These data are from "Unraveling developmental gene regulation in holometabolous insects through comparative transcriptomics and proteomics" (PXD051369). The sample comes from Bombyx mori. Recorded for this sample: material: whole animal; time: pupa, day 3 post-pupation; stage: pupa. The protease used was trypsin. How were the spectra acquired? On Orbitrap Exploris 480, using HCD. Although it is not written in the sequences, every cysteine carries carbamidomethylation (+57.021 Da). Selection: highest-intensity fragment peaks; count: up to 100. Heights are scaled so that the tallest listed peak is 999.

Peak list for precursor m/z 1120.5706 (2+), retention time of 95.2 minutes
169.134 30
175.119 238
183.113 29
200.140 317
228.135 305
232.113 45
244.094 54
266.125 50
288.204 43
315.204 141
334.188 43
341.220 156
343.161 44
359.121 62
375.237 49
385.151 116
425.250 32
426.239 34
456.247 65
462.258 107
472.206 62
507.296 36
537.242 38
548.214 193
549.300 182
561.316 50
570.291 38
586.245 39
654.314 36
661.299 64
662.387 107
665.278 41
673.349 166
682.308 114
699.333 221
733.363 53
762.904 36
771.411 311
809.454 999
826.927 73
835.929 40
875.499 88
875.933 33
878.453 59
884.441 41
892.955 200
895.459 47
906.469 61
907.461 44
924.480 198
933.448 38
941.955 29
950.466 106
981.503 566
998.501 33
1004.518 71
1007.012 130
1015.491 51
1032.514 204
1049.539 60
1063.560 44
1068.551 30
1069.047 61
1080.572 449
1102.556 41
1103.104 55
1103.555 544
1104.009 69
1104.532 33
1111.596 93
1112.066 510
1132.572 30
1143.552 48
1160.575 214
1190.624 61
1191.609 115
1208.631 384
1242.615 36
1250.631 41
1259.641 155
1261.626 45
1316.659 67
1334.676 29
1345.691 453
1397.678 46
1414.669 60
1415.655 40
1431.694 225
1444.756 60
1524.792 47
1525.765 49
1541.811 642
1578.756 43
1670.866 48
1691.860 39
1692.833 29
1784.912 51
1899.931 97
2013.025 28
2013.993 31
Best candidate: NLLDNEPVHQVGN(+0.98)FISSSLR (prob. 99%)
Mods: deamidation on N13; Error: +1.5 ppm; Matched intensity: 79%; Cleavages seen: 18 of 19; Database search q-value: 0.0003
Peaks accounted for: 175.119 -> y1 | 200.140 -> a2 | 228.135 -> b2 | 244.094 -> internal-NE | 266.125 -> internal-HQ | 288.204 -> y2 | 334.188 -> internal-PVH | 341.220 -> b3 | 343.161 -> internal-LDN | 359.121 -> internal-DNE | 375.237 -> y3 | 456.247 -> b4 | 472.206 -> internal-LDNE | 549.300 -> y5 | 561.316 -> internal-PVHQV | 570.291 -> b5 | 662.387 -> y6 | 673.349 -> y12(2+) | 682.308 -> b6-17 | 699.333 -> b6 | 762.904 -> y14-17(2+) | 771.411 -> y14(2+) | 809.454 -> y7 | 826.927 -> y15-18(2+) | 835.929 -> y15(2+) | 884.441 -> y16-17(2+) | 892.955 -> y16(2+) | 895.459 -> b8 | 906.469 -> y8-18 | 907.461 -> y8-17 | 924.480 -> y8 | 933.448 -> b17(2+) | 941.955 -> y17-17(2+) | 950.466 -> y17(2+) | 981.503 -> y9 | 998.501 -> y18-17(2+) | 1004.518 -> a9 | 1007.012 -> y18(2+) | 1015.491 -> b9-17 | 1032.514 -> b9 | 1063.560 -> y19(2+) | 1080.572 -> y10 | 1112.066 -> precursor-17(2+) | 1132.572 -> a10 | 1143.552 -> b10-17 | 1160.575 -> b10 | 1190.624 -> y11-18 | 1191.609 -> y11-17 | 1208.631 -> y11 | 1242.615 -> b11-17 | 1259.641 -> b11 | 1316.659 -> b12 | 1345.691 -> y12 | 1414.669 -> b13-17 | 1431.694 -> b13 | 1444.756 -> y13 | 1524.792 -> y14-17 | 1541.811 -> y14 | 1578.756 -> b14 | 1670.866 -> y15 | 1691.860 -> b15 | 1784.912 -> y16 | 1899.931 -> y17 | 2013.025 -> y18